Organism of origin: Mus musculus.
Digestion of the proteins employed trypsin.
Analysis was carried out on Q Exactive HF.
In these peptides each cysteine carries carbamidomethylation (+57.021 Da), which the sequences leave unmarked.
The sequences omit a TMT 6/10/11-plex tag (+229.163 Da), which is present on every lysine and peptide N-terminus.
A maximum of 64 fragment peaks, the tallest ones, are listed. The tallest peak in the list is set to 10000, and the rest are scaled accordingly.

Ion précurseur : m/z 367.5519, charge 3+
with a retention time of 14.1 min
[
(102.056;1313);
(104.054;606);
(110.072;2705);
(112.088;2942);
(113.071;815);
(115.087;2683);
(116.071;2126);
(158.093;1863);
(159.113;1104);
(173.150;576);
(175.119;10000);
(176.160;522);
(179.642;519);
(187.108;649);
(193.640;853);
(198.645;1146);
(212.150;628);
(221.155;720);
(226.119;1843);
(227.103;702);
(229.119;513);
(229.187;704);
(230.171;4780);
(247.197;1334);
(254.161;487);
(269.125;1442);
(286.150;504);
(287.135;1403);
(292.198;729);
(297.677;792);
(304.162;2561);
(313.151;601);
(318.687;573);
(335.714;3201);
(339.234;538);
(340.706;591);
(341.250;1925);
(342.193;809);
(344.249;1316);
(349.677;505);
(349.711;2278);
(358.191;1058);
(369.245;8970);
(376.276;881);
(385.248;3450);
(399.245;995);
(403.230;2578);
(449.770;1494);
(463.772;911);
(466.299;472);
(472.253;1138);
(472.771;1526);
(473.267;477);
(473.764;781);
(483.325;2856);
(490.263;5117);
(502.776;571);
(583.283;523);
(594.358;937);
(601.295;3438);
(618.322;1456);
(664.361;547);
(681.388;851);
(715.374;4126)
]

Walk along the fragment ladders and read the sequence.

The precursor is at m/z 367.5519, its charge is 3+, and its neutral mass is 1099.634 Da.

Beginning at water plus a proton (19.018), read the y ions from the C-terminus:
y1 175.119: +156.101 = R
y2 304.162: +129.043 = E
y3 403.230: +99.068 = V
y4 490.263: +87.033 = S
y5 618.322: +128.059 = Q
y6 715.374: +97.052 = P
MH+ - last y ion: 385.27 = R with the terminal +229.16

The matched sequence, RPQSVER, has a theoretical mass of 1099.630 Da.

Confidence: high, 99%
Marked peaks:
E immonium	102.056
R-NH3 immonium	112.088
y1-NH3	158.093
int SV-CO	159.113
y1	175.119
int SV	187.108
b1(2+)	193.640
int PQ	226.119
int VE	229.119
intact tag	230.171
y2-H2O	286.150
y2-NH3	287.135
y2	304.162
int PQS	313.151
b4-H2O(2+)	340.706
y6-NH3(2+)	349.677
b4(2+)	349.711
y6(2+)	358.191
b5(2+)	399.245
y3	403.230
b6(2+)	463.772
b2-NH3	466.299
y4-H2O	472.253
b2	483.325
y4	490.263
b3-NH3	594.358
y5-NH3	601.295
y5	618.322
b4-NH3	681.388
y6	715.374